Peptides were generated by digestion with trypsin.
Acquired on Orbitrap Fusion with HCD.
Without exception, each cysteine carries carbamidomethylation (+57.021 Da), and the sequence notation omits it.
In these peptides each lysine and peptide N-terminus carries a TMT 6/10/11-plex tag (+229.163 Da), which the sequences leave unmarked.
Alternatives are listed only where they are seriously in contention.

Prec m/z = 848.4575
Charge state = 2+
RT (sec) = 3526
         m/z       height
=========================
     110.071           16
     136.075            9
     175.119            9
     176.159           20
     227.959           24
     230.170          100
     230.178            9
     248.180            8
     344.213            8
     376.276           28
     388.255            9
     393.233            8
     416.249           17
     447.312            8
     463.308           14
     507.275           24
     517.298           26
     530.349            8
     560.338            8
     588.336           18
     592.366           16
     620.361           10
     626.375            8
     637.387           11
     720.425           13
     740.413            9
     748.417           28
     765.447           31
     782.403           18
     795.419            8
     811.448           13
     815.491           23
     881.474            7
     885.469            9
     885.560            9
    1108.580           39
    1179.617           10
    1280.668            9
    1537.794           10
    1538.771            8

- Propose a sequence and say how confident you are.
  WTAPEAANYSK (confident, 99%)

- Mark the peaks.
  136.08 = immonium Y; 230.17 = cleaved tag; 376.28 = y1+; 388.26 = a1+; 416.25 = b1+; 463.31 = y2+; 517.30 = b2+; 560.34 = a3+; 588.34 = b3+; 626.38 = y3+; 740.41 = y4+; 811.45 = y5+; 885.47 = b6+; 1108.58 = y8+; 1179.62 = y9+; 1280.67 = y10+

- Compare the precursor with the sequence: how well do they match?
  Theoretical m/z = 848.4590, thus error = -1.7 ppm.

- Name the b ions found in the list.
  b1, b2, b3 and b6.

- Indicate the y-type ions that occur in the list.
  y1, y2, y3, y4, y5, y8, y9 and y10.

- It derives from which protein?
  Tyrosine-protein kinase Src42A (Src42A, Q9V9J3), residues 412 to 422.